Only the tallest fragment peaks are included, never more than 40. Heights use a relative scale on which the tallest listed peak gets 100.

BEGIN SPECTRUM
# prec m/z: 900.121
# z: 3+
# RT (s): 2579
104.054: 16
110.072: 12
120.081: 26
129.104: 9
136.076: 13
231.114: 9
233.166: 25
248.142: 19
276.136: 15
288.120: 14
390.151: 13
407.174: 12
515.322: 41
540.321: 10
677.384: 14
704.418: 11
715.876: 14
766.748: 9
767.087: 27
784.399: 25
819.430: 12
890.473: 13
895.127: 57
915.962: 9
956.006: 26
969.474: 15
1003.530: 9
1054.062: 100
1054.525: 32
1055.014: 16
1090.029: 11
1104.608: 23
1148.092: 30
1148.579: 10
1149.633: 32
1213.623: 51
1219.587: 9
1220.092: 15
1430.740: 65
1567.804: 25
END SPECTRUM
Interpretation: LFGSENIMGIMDKLGM[+15.9949]DDTVPIASK
Chance of being right: 35%
Close rivals: LFGSENIMGIM[+15.9949]DKLGMDDTVPIASK - 10%; LFGSENIM[+15.9949]GIMDKLGMDDTVPIASK - 10%
The fragments leave the site open.
Observed mass: 2697.341 Da
Annotated peaks, assuming the first: imm(M) 104.054, imm(F) 120.081, y1-H2O 129.104, a2 233.166, y5 515.322, y18^2 969.474, y23^2 1219.587, y23^2 iso1 1220.092

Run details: Material from Acididesulfobacillus acetoxydans was analysed. The sample: strain: DSM 29876; material: cells; medium: anoxic basal medium with glycerol and yeast extract; time: mid-exponential phase; treatment: nitrate as electron acceptor (20 mM nitrate). Proteins were digested with trypsin. Fragment spectra were generated by HCD and measured on Orbitrap Exploris 480.